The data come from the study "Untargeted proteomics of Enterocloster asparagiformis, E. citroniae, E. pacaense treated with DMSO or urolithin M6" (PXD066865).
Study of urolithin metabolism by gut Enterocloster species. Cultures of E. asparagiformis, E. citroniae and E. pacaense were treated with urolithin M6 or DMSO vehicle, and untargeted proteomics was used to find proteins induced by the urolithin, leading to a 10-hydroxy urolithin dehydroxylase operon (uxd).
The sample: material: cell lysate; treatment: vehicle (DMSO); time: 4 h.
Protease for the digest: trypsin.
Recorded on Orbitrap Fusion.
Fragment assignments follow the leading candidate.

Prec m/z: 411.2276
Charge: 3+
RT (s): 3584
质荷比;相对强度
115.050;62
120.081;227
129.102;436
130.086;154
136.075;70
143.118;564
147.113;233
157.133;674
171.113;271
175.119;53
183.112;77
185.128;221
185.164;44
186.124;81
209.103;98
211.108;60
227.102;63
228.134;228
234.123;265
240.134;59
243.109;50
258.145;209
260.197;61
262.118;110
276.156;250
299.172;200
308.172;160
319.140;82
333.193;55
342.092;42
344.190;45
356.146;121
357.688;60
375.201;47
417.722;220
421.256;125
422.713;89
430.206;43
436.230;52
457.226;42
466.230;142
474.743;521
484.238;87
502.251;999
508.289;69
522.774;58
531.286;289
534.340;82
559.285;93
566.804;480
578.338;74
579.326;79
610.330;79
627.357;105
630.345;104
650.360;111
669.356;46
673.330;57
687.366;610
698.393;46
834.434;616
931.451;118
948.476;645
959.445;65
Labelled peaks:
120.081  F immonium
129.102  y1-H2O
130.086  y1-NH3
143.118  a2
147.113  y1
157.133  int AI-CO
171.113  b2
185.128  int AI
186.124  int GK
227.102  int PE
228.134  int IN
234.123  int NF-CO
258.145  y2-H2O
262.118  int NF
276.156  y2
299.172  int AIN
319.140  int NFG
333.193  int FGK
344.190  y6 2+
356.146  int PEE
375.201  int INF
417.722  y7 2+
466.230  y8-NH3 2+
474.743  y8 2+
484.238  y4-H2O
502.251  y4
522.774  y9-NH3 2+
531.286  y9 2+
566.804  y10 2+
630.345  y5
669.356  y6-H2O
687.366  y6
834.434  y7
931.451  y8-NH3
948.476  y8
Rank 1: VAINFGKPEEK
How sure: 0.99
Modified residues: none; Calculated mass: 1230.6608 Da; Explained intensity: 82%; Measured neutral mass: 1230.661 Da; Order taken from the database: P8-E9